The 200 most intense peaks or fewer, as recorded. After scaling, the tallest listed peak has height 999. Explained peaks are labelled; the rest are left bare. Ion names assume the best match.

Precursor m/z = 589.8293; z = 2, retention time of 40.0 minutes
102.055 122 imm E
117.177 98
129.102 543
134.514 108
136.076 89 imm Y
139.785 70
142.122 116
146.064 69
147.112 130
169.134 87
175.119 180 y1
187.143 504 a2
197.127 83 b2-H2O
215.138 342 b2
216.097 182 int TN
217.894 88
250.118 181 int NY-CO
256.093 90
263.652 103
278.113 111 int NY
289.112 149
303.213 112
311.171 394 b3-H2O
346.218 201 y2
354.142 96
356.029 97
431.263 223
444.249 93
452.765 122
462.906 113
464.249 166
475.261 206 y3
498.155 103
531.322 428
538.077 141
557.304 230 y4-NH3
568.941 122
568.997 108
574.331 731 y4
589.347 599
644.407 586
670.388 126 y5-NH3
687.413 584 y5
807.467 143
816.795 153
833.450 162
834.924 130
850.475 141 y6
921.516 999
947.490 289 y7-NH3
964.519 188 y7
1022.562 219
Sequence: ITNYIVEK[+43.0058]R (confidence 90%)
Modified residues: carbamylation on K8; Chemical formula: C52H87N15O16; Theoretical neutral mass: 1177.6455 Da; Matched intensity: 43%; Cleavages seen: 7 of 8; Protein: Titin (Ttn, A2ASS6); Order taken from the database: I1-T2

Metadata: The specimen is from Mus musculus. Experimental condition: genotype: PABPN1 knockdown (shRNA); extract: acetyl-lysine peptide enrichment. Peptides were produced with trypsin as the protease. MS instrument: Q Exactive.